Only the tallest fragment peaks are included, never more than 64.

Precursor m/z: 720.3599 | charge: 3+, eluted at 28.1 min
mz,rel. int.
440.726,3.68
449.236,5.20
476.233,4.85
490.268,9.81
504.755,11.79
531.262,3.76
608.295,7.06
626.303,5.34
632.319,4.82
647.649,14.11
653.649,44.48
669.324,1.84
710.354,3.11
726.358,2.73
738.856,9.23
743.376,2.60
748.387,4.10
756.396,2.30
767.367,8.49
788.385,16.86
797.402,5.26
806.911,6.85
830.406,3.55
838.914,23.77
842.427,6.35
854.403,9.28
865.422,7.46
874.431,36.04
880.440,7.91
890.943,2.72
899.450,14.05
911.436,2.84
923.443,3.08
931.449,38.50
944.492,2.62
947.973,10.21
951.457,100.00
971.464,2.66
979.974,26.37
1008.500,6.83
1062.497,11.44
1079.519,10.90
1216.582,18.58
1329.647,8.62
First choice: SLPNATVM[+15.9949]IHQPSGGYSGQAK - almost certain
PTMs: oxidation on M8 | Backbone bonds with an ion: 15 of 20 | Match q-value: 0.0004 | Observed mass: 2158.058 Da
Marked peaks: 476.233: y10^2+, 490.268: y5, 531.262: y11-H2O^2+, 710.354: y7, 738.856: y14^2+, 767.367: y8, 788.385: y15^2+, 806.911: y16-CH4SO^2+, 830.406: b8, 838.914: y16^2+, 842.427: y17-CH4SO^2+, 854.403: y9, 865.422: y17-H2O^2+, 874.431: y17^2+, 899.450: y18-CH4SO^2+, 931.449: y18^2+, 947.973: y19-CH4SO^2+, 951.457: y10, 971.464: b19^2+, 979.974: y19^2+, 1062.497: y11-NH3, 1079.519: y11, 1216.582: y12, 1329.647: y13

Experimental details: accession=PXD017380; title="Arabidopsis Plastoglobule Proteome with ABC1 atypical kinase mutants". The sample originates from Arabidopsis thaliana. The enzyme used for digestion was trypsin. The measurements were made on Q Exactive.